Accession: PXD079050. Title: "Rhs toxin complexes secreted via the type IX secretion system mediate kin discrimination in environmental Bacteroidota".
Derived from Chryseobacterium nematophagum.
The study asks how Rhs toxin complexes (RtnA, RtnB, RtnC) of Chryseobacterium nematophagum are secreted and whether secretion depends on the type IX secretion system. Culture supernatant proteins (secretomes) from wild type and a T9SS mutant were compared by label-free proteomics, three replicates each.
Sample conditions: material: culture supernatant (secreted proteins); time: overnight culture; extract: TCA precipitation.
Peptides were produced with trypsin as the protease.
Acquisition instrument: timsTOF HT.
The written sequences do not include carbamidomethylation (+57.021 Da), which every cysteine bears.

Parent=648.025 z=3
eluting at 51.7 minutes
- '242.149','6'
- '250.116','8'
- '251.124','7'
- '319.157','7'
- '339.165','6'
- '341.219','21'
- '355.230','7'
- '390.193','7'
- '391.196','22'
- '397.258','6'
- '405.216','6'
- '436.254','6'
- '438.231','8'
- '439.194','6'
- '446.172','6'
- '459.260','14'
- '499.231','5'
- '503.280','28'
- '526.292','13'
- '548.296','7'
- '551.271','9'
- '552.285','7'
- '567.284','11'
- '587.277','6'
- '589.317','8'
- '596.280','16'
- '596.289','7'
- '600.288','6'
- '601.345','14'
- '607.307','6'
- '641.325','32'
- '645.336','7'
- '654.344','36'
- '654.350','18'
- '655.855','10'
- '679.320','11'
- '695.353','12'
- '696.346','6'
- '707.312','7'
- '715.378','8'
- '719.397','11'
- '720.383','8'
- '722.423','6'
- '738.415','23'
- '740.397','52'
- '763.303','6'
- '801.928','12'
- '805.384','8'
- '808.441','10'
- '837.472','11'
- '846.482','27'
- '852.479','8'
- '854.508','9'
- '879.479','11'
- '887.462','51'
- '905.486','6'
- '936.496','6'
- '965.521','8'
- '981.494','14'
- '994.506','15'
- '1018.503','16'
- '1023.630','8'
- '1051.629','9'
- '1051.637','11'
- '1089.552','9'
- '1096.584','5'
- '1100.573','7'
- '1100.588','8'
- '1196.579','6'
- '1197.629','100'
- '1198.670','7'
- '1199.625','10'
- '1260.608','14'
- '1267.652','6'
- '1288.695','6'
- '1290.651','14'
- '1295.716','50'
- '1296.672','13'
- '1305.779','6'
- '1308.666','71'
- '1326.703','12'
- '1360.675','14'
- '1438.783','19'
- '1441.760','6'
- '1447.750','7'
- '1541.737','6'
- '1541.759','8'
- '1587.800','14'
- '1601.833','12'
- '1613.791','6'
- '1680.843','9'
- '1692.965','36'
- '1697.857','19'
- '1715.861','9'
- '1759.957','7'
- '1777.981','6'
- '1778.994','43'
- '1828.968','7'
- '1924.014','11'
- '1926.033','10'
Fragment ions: [(319.157, "y3"), (390.193, "y4"), (503.280, "y5"), (1100.573, "y10"), (1197.629, "y11"), (1438.783, "y13"), (1601.833, "y14"), (1715.861, "y15"), (1828.968, "y16"), (341.219, "b3"), (720.383, "b12^2"), (1308.666, "y12-17"), (654.344, "y12-18^2"), (1697.857, "y15-18"), (391.196, "LNY internal"), (405.216, "YIQ internal"), (499.231, "DFVH internal"), (596.280, "PDFVH internal"), (695.353, "PDFVHV internal")]
First choice: LLNYIQPDFVHVLAN(deam)GK, 70%
Measured neutral mass: 1941.053 Da